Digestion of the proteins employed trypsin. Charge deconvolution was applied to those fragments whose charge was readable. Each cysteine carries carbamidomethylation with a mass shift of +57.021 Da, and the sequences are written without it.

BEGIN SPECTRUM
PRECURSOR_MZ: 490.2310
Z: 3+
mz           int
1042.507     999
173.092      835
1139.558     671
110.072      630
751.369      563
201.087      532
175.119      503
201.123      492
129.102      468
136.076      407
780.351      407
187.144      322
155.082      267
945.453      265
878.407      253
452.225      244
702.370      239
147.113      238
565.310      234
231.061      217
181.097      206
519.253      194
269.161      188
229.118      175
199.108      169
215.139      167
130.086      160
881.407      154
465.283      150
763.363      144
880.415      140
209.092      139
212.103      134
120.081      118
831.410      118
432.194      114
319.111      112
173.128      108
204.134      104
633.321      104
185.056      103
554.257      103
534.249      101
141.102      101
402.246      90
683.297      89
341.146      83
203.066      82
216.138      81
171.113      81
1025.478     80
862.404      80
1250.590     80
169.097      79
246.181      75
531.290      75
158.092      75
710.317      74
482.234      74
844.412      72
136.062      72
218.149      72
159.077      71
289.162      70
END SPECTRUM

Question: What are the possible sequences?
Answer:
1. AEEPPNEHLYNR (0.99)

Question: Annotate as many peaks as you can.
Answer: [(175.119, "y1"), (289.162, "y2"), (452.225, "y3"), (565.310, "y4"), (702.370, "y5"), (831.410, "y6"), (945.453, "y7"), (1042.507, "y8"), (1139.558, "y9"), (201.087, "b2"), (158.092, "y1-NH3"), (1025.478, "y8-NH3"), (1250.590, "y10-H2O"), (173.092, "a2"), (212.103, "int. PN"), (341.146, "int. PNE"), (110.072, "imm. H"), (136.076, "imm. Y")]

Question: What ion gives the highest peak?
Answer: Peak m/z 1042.507 -> y8: the last 8 residues (PNEHLYNR), charge 1+.

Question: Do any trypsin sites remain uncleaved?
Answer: None.

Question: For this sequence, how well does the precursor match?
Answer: Expected m/z 490.2320; deviation -2.1 ppm.

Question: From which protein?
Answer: Erythroid differentiation-related factor 1 (LOC118270319, A0A9R0D6K7, Spodoptera frugiperda), residues 218 to 229 (other genes whose proteins hold it: 2).